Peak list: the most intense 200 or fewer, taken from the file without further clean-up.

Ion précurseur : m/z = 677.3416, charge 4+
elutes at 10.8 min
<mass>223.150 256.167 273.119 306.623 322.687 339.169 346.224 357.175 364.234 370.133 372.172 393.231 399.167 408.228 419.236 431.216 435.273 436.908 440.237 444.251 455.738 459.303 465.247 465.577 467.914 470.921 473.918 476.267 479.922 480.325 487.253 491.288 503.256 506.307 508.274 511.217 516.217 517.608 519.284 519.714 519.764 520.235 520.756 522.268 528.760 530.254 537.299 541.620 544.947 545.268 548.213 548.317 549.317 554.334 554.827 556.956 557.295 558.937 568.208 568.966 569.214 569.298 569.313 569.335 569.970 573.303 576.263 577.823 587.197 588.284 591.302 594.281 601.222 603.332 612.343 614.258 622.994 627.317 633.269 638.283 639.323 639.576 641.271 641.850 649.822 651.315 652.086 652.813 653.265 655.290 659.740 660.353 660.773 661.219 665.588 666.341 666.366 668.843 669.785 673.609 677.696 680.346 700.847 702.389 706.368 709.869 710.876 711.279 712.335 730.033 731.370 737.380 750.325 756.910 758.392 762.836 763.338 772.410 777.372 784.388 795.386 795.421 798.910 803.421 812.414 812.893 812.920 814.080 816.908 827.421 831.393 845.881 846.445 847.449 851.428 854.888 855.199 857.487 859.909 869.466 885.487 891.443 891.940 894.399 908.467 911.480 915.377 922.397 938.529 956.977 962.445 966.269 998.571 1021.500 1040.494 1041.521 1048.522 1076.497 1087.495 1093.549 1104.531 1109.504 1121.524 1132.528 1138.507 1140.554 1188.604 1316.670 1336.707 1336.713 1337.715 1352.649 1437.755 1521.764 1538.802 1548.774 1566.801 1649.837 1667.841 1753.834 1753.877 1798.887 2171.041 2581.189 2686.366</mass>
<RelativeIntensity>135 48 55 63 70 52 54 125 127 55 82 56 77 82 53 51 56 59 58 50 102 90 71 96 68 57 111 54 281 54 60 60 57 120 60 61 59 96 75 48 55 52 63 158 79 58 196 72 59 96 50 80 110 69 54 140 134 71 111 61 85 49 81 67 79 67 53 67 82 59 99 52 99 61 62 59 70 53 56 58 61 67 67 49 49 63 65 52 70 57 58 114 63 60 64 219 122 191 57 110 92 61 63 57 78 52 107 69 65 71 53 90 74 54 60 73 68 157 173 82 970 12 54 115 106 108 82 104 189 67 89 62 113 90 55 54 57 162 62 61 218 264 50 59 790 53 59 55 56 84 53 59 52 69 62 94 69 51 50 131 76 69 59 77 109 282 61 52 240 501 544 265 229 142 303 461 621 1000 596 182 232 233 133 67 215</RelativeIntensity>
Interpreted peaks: 537.299 -> y4, 666.341 -> y5, 795.386 -> y6, 908.467 -> y7, 1140.554 -> y9, 854.888 -> y14++, 364.234 -> b3, 435.273 -> b4, 506.307 -> b5, 772.410 -> b7, 885.487 -> b8, 998.571 -> b9, 408.228 -> b11+++, 1336.713 -> b12, 1437.755 -> b13, 479.922 -> b13+++, 1566.801 -> b14, 1667.841 -> b15, 1798.887 -> b16, 777.372 -> y6-H2O, 891.443 -> y7-NH3, 1021.500 -> y8-H2O, 1352.649 -> y11-H2O, 845.881 -> y14-H2O++, 346.224 -> b3-H2O, 660.353 -> b12-NH3++, 710.876 -> b13-NH3++, 1548.774 -> b14-H2O, 1649.837 -> b15-H2O, 223.150 -> a2, 1538.802 -> a14, 256.167 -> internal LAA, 357.175 -> internal EQV, 520.235 -> internal EQVY, 1337.715 -> b12 isotope
Likeliest peptide: HILAAHEIIHSNTETMLEEQVYK (0.99)
Modifications: none
Elemental formula: C119H188N32O38S
Theoretical neutral mass: 2705.3483 Da
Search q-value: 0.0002
Protein's organism: Mus musculus

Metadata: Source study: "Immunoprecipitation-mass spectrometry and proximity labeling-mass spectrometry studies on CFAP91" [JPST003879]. The material is from Mus musculus. Proteolytic enzyme: trypsin.